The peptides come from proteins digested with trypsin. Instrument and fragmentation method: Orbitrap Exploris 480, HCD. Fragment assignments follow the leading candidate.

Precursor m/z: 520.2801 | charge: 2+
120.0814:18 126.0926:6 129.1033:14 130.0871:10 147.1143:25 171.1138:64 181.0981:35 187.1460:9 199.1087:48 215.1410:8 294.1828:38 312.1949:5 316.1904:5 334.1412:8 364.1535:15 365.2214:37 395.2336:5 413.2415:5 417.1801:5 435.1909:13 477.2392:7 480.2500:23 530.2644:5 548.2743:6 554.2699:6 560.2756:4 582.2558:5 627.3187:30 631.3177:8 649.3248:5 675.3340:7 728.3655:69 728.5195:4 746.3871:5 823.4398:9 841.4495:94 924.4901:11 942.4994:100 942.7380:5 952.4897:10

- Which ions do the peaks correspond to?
  y1 +K = 147.1143, y2 +F = 294.1828, y3 +A = 365.2214, y4 +D = 480.2500, y5 +F = 627.3187, y6 +T = 728.3655, y7 +L = 841.4495, y8 +T = 942.4994, b2 +PT = 199.1087, b3 +L = 312.1949, b4 +T = 413.2415, b6 +FD = 675.3340, y1-H2O = 129.1033, y1-NH3 = 130.0871, y7-H2O = 823.4398, y8-H2O = 924.4901, b2-H2O = 181.0981, b4-H2O = 395.2336, a2 = 171.1138, int. TL-CO = 187.1460, int. TL = 215.1410, int. TLT = 316.1904, int. FDA = 334.1412, int. TFD = 364.1535, int. TFDA = 435.1909, int. LTFD = 477.2392, immonium F = 120.0814

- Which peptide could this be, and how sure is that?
  #1 PTLTFDAFK (confidence 0.99)

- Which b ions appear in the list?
  b2, b3, b4 and b6.